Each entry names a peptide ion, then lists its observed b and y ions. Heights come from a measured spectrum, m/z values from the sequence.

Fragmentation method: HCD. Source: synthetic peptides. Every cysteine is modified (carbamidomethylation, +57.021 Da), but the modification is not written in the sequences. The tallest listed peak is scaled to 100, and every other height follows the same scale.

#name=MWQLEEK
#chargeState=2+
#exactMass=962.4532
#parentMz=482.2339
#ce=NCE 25
|| m/z || intensità || assegnazione ||
|| 147.113 || 6 || y1 ||
|| 276.155 || 13 || y2 ||
|| 318.127 || 42 || b2 ||
|| 323.674 || 1 || y5++ ||
|| 405.198 || 7 || y3 ||
|| 416.714 || 14 || y6++ ||
|| 446.186 || 12 || b3 ||
|| 518.282 || 30 || y4 ||
|| 559.270 || 3 || b4 ||
|| 646.341 || 100 || y5 ||
|| 688.312 || 3 || b5 ||
|| 832.420 || 90 || y6 ||

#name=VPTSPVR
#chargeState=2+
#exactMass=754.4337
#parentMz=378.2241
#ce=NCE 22
|| m/z || intensità || assegnazione ||
|| 175.119 || 2 || y1 ||
|| 197.128 || 7 || b2 ||
|| 280.164 || 1 || y5++ ||
|| 298.176 || 2 || b3 ||
|| 328.690 || 100 || y6++ ||
|| 371.240 || 5 || y3 ||
|| 385.208 || 1 || b4 ||
|| 458.272 || 7 || y4 ||
|| 559.320 || 23 || y5 ||
|| 656.373 || 12 || y6 ||

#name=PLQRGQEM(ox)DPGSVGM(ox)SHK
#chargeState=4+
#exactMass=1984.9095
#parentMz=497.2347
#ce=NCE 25
|| m/z || intensità || assegnazione ||
|| 147.113 || 8 || y1 ||
|| 211.144 || 11 || b2 ||
|| 284.172 || 2 || y2 ||
|| 288.134 || 15 || y5++ ||
|| 337.668 || 16 || y6++ ||
|| 340.696 || 2 || b6++ ||
|| 371.204 || 4 || y3 ||
|| 381.184 || 12 || y7++ ||
|| 405.217 || 6 || b7++ ||
|| 458.221 || 60 || y9++ ||
|| 478.735 || 5 || b8++ ||
|| 515.735 || 3 || y10++ ||
|| 518.239 || 7 || y4 ||
|| 536.248 || 100 || b9++ ||
|| 575.261 || 77 || y5 ||
|| 584.774 || 4 || b10++ ||
|| 589.252 || 13 || y11++ ||
|| 592.598 || 37 || y16+++ ||
|| 613.285 || 27 || b11++ ||
|| 613.942 || 5 || b17+++ ||
|| 630.293 || 21 || y17+++ ||
|| 656.801 || 34 || b12++ ||
|| 674.329 || 17 || y6 ||
|| 761.361 || 9 || y7 ||
|| 818.383 || 5 || y8 ||
|| 915.435 || 3 || y9 ||
|| 1071.489 || 5 || b9 ||

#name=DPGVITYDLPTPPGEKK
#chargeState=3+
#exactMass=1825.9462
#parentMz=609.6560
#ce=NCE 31
|| m/z || intensità || assegnazione ||
|| 147.113 || 4 || y1 ||
|| 213.087 || 18 || b2 ||
|| 270.108 || 41 || b3 ||
|| 275.208 || 7 || y2 ||
|| 279.666 || 2 || y5++ ||
|| 328.192 || 35 || y6++ ||
|| 369.177 || 27 || b4 ||
|| 378.716 || 1 || y7++ ||
|| 427.243 || 20 || y8++ ||
|| 461.272 || 2 || y4 ||
|| 482.261 || 18 || b5 ||
|| 483.785 || 5 || y9++ ||
|| 541.298 || 2 || y10++ ||
|| 558.325 || 19 || y5 ||
|| 583.309 || 11 || b6 ||
|| 622.830 || 6 || y11++ ||
|| 655.377 || 100 || y6 ||
|| 673.354 || 14 || y12++ ||
|| 729.896 || 25 || y13++ ||
|| 746.372 || 11 || b7 ||
|| 756.425 || 15 || y7 ||
|| 779.430 || 3 || y14++ ||
|| 807.940 || 13 || y15++ ||
|| 853.478 || 63 || y8 ||
|| 861.399 || 32 || b8 ||
|| 966.562 || 6 || y9 ||
|| 974.483 || 26 || b9 ||
|| 1081.589 || 7 || y10 ||
|| 1172.583 || 1 || b11 ||
|| 1244.652 || 4 || y11 ||
|| 1345.700 || 3 || y12 ||

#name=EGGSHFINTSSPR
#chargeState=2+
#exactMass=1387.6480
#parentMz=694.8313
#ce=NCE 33
|| m/z || intensità || assegnazione ||
|| 175.119 || 14 || y1 ||
|| 272.172 || 16 || y2 ||
|| 331.125 || 2 || b4 ||
|| 359.204 || 10 || y3 ||
|| 446.236 || 14 || y4 ||
|| 468.184 || 26 || b5 ||
|| 529.773 || 39 || y9++ ||
|| 547.283 || 21 || y5 ||
|| 573.289 || 27 || y10++ ||
|| 601.799 || 9 || y11++ ||
|| 615.252 || 30 || b6 ||
|| 630.310 || 20 || y12++ ||
|| 661.326 || 68 || y6 ||
|| 728.336 || 7 || b7 ||
|| 774.410 || 92 || y7 ||
|| 842.379 || 9 || b8 ||
|| 921.479 || 100 || y8 ||
|| 943.427 || 2 || b9 ||
|| 1030.459 || 3 || b10 ||
|| 1058.538 || 16 || y9 ||

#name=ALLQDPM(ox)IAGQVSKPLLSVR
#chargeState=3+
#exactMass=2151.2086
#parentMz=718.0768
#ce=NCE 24
|| m/z || intensità || assegnazione ||
|| 175.119 || 1 || y1 ||
|| 185.128 || 33 || b2 ||
|| 298.213 || 18 || b3 ||
|| 361.219 || 1 || y3 ||
|| 426.271 || 7 || b4 ||
|| 541.298 || 13 || b5 ||
|| 563.851 || 1 || y10++ ||
|| 592.362 || 5 || y11++ ||
|| 627.880 || 6 || y12++ ||
|| 684.422 || 11 || y13++ ||
|| 684.440 || 11 || y6 ||
|| 757.940 || 3 || y14++ ||
|| 785.386 || 1 || b7 ||
|| 806.466 || 100 || y15++ ||
|| 863.980 || 79 || y16++ ||
|| 896.505 || 6 || b17++ ||
|| 898.470 || 2 || b8 ||
|| 928.009 || 58 || y17++ ||
|| 984.551 || 30 || y18++ ||
|| 998.636 || 1 || y9 ||
|| 1183.716 || 2 || y11 ||

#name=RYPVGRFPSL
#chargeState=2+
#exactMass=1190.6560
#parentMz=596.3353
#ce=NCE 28
|| m/z || intensità || assegnazione ||
|| 132.102 || 5 || y1 ||
|| 219.134 || 5 || y2 ||
|| 316.187 || 54 || y3 ||
|| 320.172 || 37 || b2 ||
|| 365.211 || 56 || b6++ ||
|| 436.753 || 22 || y8++ ||
|| 438.746 || 36 || b7++ ||
|| 463.255 || 23 || y4 ||
|| 516.293 || 13 || b4 ||
|| 518.285 || 7 || y9++ ||
|| 530.788 || 23 || b9++ ||
|| 573.314 || 12 || b5 ||
|| 676.378 || 9 || y6 ||
|| 729.415 || 6 || b6 ||
|| 775.446 || 6 || y7 ||
|| 872.499 || 100 || y8 ||
|| 1035.562 || 75 || y9 ||

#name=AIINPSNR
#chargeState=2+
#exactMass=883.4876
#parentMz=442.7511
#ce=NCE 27
|| m/z || intensità || assegnazione ||
|| 185.128 || 41 || b2 ||
|| 237.127 || 10 || y4++ ||
|| 289.162 || 1 || y2 ||
|| 294.148 || 4 || y5++ ||
|| 298.213 || 9 || b3 ||
|| 350.690 || 5 || y6++ ||
|| 376.194 || 3 || y3 ||
|| 412.255 || 2 || b4 ||
|| 473.247 || 100 || y4 ||
|| 587.290 || 73 || y5 ||
|| 700.374 || 74 || y6 ||
|| 813.458 || 1 || y7 ||

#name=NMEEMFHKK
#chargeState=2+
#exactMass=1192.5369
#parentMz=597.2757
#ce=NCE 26
|| m/z || intensità || assegnazione ||
|| 147.113 || 14 || y1 ||
|| 246.091 || 36 || b2 ||
|| 275.208 || 14 || y2 ||
|| 375.133 || 19 || b3 ||
|| 410.213 || 1 || y6++ ||
|| 412.267 || 13 || y3 ||
|| 474.734 || 13 || y7++ ||
|| 504.176 || 11 || b4 ||
|| 524.223 || 1 || b8++ ||
|| 540.254 || 37 || y8++ ||
|| 559.335 || 16 || y4 ||
|| 635.216 || 3 || b5 ||
|| 690.376 || 22 || y5 ||
|| 782.285 || 2 || b6 ||
|| 819.418 || 44 || y6 ||
|| 919.344 || 10 || b7 ||
|| 948.461 || 100 || y7 ||
|| 1047.439 || 14 || b8 ||
|| 1079.501 || 5 || y8 ||

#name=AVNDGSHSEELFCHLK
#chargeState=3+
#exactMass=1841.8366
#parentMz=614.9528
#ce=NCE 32
|| m/z || intensità || assegnazione ||
|| 147.113 || 5 || y1 ||
|| 171.113 || 41 || b2 ||
|| 260.197 || 10 || y2 ||
|| 279.147 || 1 || y4++ ||
|| 285.156 || 3 || b3 ||
|| 341.151 || 1 || b7++ ||
|| 352.681 || 3 || y5++ ||
|| 397.256 || 12 || y3 ||
|| 400.183 || 1 || b4 ||
|| 409.223 || 2 || y6++ ||
|| 557.286 || 15 || y4 ||
|| 581.782 || 1 || y9++ ||
|| 650.311 || 17 || y10++ ||
|| 681.295 || 1 || b7 ||
|| 693.827 || 7 || y11++ ||
|| 704.355 || 18 || y5 ||
|| 722.338 || 30 || y12++ ||
|| 768.327 || 1 || b8 ||
|| 779.851 || 21 || y13++ ||
|| 817.439 || 9 || y6 ||
|| 836.873 || 100 || y14++ ||
|| 886.407 || 5 || y15++ ||
|| 897.370 || 1 || b9 ||
|| 946.482 || 7 || y7 ||
|| 1026.412 || 3 || b10 ||
|| 1075.524 || 7 || y8 ||
|| 1139.496 || 1 || b11 ||
|| 1162.556 || 17 || y9 ||
|| 1299.615 || 3 || y10 ||
|| 1386.647 || 1 || y11 ||
|| 1443.669 || 1 || y12 ||
|| 1446.595 || 1 || b13 ||

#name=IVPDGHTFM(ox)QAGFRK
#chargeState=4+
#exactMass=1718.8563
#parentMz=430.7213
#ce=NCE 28
|| m/z || intensità || assegnazione ||
|| 147.113 || 3 || y1 ||
|| 213.160 || 22 || b2 ||
|| 254.156 || 2 || y4++ ||
|| 289.674 || 3 || y5++ ||
|| 303.214 || 1 || y2 ||
|| 353.703 || 1 || y6++ ||
|| 413.541 || 1 || y10+++ ||
|| 425.239 || 2 || b4 ||
|| 427.221 || 8 || y7++ ||
|| 432.549 || 4 || y11+++ ||
|| 450.282 || 1 || y3 ||
|| 470.891 || 5 || y12+++ ||
|| 500.755 || 4 || y8++ ||
|| 503.242 || 100 || y13+++ ||
|| 507.304 || 33 || y4 ||
|| 525.258 || 1 || b14+++ ||
|| 536.265 || 4 || y14+++ ||
|| 551.279 || 8 || y9++ ||
|| 578.341 || 18 || y5 ||
|| 619.809 || 4 || y10++ ||
|| 648.319 || 12 || y11++ ||
|| 705.833 || 21 || y12++ ||
|| 754.359 || 3 || y13++ ||
|| 853.435 || 4 || y7 ||
|| 1000.503 || 1 || y8 ||
|| 1101.551 || 1 || y9 ||

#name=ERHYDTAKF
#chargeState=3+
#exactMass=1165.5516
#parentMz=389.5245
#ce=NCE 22
|| m/z || intensità || assegnazione ||
|| 166.086 || 100 || y1 ||
|| 212.109 || 25 || b3++ ||
|| 286.151 || 14 || b2 ||
|| 293.640 || 14 || b4++ ||
|| 294.181 || 16 || y2 ||
|| 351.154 || 66 || b5++ ||
|| 365.218 || 11 || y3 ||
|| 372.682 || 30 || y6++ ||
|| 401.678 || 26 || b6++ ||
|| 423.210 || 95 || b3 ||
|| 437.196 || 18 || b7++ ||
|| 441.211 || 5 || y7++ ||
|| 466.266 || 44 || y4 ||
|| 501.244 || 63 || b8++ ||
|| 581.293 || 50 || y5 ||
|| 586.273 || 6 || b4 ||
|| 701.300 || 16 || b5 ||
|| 744.356 || 16 || y6 ||
|| 802.348 || 12 || b6 ||
|| 873.385 || 59 || b7 ||

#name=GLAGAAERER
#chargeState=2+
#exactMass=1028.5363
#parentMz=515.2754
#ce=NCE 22
|| m/z || intensità || assegnazione ||
|| 171.113 || 16 || b2 ||
|| 175.119 || 100 || y1 ||
|| 242.150 || 11 || b3 ||
|| 370.208 || 8 || b5 ||
|| 394.704 || 18 || y7++ ||
|| 430.223 || 31 || y8++ ||
|| 460.263 || 46 || y3 ||
|| 570.288 || 27 || b7 ||
|| 788.401 || 12 || y7 ||
|| 855.432 || 95 || b9 ||

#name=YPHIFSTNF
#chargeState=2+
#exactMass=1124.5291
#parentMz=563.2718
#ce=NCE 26
|| m/z || intensità || assegnazione ||
|| 166.086 || 100 || y1 ||
|| 261.123 || 4 || b2 ||
|| 280.129 || 37 || y2 ||
|| 373.187 || 4 || b6++ ||
|| 381.177 || 6 || y3 ||
|| 398.182 || 6 || b3 ||
|| 423.711 || 3 || b7++ ||
|| 468.209 || 5 || y4 ||
|| 480.732 || 16 || b8++ ||
|| 511.266 || 23 || b4 ||
|| 615.277 || 3 || y5 ||
|| 658.335 || 36 || b5 ||
|| 728.361 || 4 || y6 ||
|| 745.367 || 22 || b6 ||
|| 846.414 || 33 || b7 ||
|| 865.420 || 3 || y7 ||
|| 960.457 || 88 || b8 ||